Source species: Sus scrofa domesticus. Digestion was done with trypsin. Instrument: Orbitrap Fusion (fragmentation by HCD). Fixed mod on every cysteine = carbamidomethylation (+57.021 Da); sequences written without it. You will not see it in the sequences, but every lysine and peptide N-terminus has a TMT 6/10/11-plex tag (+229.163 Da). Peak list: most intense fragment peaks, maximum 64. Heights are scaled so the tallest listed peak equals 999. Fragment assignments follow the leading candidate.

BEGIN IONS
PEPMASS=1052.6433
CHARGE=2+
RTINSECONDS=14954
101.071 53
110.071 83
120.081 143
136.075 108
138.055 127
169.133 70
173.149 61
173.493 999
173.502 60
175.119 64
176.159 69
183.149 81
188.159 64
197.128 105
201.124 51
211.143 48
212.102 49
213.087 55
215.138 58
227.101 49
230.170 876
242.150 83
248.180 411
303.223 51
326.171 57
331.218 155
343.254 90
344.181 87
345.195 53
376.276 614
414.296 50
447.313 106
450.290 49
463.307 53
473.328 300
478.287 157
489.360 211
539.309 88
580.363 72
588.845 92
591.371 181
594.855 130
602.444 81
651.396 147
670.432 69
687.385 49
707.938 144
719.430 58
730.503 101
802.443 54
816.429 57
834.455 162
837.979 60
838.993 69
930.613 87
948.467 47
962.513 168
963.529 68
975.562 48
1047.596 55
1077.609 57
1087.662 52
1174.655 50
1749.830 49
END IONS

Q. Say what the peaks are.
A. y1 at 376.276, y2 at 489.360, y3 at 602.444, y4 at 730.503, y6 at 930.613, b1 at 331.218, b2 at 478.287, b3 at 591.371, b4 at 719.430, b5 at 834.455, b6 at 962.513, a1 at 303.223, a2 at 450.290, imm Q at 101.071, imm F at 120.081, tag ion at 230.170

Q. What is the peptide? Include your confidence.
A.
  TFIQDQLVSLQILK | confident

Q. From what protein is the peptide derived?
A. Ig-like domain-containing protein (A0A5G2QM05), residues 400 to 413 (shared; other genes: 3).